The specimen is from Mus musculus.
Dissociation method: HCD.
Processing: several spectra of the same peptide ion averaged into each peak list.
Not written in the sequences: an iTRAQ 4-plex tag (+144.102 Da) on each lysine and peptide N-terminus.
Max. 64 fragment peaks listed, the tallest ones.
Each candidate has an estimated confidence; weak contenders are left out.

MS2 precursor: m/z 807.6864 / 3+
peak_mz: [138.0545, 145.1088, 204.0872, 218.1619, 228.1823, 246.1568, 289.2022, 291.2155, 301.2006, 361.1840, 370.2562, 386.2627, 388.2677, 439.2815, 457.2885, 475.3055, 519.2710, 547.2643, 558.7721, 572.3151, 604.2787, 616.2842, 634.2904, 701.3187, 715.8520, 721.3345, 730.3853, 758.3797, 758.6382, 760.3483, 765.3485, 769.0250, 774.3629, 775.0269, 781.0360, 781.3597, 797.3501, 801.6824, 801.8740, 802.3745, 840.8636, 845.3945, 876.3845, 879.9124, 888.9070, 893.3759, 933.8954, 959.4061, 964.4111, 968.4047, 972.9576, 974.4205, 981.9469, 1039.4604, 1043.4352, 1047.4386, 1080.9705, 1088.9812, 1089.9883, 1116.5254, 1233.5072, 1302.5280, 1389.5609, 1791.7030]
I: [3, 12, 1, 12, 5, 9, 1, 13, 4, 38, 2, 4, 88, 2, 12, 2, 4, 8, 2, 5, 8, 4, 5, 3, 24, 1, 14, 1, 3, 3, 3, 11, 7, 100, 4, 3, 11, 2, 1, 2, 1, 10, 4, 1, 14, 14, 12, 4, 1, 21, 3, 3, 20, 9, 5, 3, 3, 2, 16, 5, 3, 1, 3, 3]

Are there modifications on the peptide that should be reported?
Yes. Modification entry: phosphorylation on S18.

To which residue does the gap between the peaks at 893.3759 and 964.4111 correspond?
The residue matching the gap of 71.0352 is alanine (A), residue mass 71.0371.

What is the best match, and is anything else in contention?
TDWSSGDASRPSSDSADS[Phospho]PK
Reliability: 99%
Lower-ranked matches: nothing close

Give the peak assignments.
145.1088 cleaved tag | 218.1619 a1 | 246.1568 b1 | 291.2155 y1 | 361.1840 b2 | 370.2562 y2-H2O | 388.2677 y2 | 457.2885 y3-H3PO4 | 519.2710 a3 | 547.2643 b3 | 558.7721 y10-H3PO4²⁺ | 572.3151 y4-H3PO4 | 604.2787 b10²⁺ | 616.2842 b4-H2O | 634.2904 b4 | 715.8520 y13-H3PO4²⁺ | 721.3345 b5 | 730.3853 y6-H3PO4 | 775.0269 prec-H3PO4³⁺ | 797.3501 b14²⁺ | 801.6824 prec-H2O³⁺ | 801.8740 y15-H3PO4²⁺ | 802.3745 y15-H3PO4²⁺ 13C | 840.8636 b15²⁺ | 876.3845 b16²⁺ | 888.9070 y17-H3PO4²⁺ | 893.3759 b7 | 933.8954 b17²⁺ | 964.4111 b8 | 968.4047 b18-H3PO4²⁺ | 981.9469 y18-H3PO4²⁺ | 1039.4604 y19-H3PO4²⁺ | 1116.5254 y10-H3PO4

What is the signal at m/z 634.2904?
Peak m/z 634.2904 -> b4: the first 4 residues (TDWS), charge 1+.

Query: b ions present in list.
b1, b2, b3, b4, b5, b7, b8, b10, b14, b15, b16 and b17.

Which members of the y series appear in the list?
y1 and y2.